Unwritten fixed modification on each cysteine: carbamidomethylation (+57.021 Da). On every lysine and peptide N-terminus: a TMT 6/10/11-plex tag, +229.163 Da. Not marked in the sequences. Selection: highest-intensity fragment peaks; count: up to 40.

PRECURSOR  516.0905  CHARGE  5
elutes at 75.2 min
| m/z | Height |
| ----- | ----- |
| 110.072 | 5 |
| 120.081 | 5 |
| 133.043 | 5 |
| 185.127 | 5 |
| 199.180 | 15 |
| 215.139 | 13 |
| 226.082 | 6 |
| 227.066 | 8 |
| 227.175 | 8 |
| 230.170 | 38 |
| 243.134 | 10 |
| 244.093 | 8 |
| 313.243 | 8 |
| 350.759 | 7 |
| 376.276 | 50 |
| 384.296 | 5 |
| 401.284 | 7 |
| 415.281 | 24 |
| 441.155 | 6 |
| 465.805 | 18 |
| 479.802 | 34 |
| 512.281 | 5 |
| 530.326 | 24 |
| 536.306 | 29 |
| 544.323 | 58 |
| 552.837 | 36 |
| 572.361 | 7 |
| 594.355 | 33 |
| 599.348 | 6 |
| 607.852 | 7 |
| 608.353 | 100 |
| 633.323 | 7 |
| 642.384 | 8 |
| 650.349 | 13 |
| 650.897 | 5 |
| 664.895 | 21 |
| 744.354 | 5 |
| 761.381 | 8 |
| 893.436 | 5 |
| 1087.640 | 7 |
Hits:
#1 KLEEEQIILEDQNCK [99%]
Modifications: only the fixed ones; Chemical formula: C103[13C]12H193N24[15N]3O36S; Calculated mass: 2575.4136 Da; Intensity explained: 70%; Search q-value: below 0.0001; Organism: Homo sapiens
Matched peaks:
376.276: y(1)+ +K
536.306: y(2)+ +C
650.349: y(3)+ +N
893.436: y(5)+ +DQ
350.759: b(2)++ +KL
415.281: b(3)++ +E
479.802: b(4)++ +E
1087.640: b(5)+ +E
544.323: b(5)++
608.353: b(6)++ +Q
664.895: b(7)++ +I
633.323: y(3)-NH3+
761.381: y(4)-NH3+
599.348: b(6)-H2O++
199.180: int(II-CO)
215.139: int(LE-CO)
227.175: int(II)
243.134: int(LE)
244.093: int(DQ)
133.043: imm. C(cam)
230.170: cleaved tag

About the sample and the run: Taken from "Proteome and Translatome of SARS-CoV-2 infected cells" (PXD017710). Species of origin: Homo sapiens. The sample: run type: fraction series; material: cells; fraction: 3. Digestion of the proteins employed trypsin. Acquisition details: instrument Q Exactive HF, fragmentation HCD.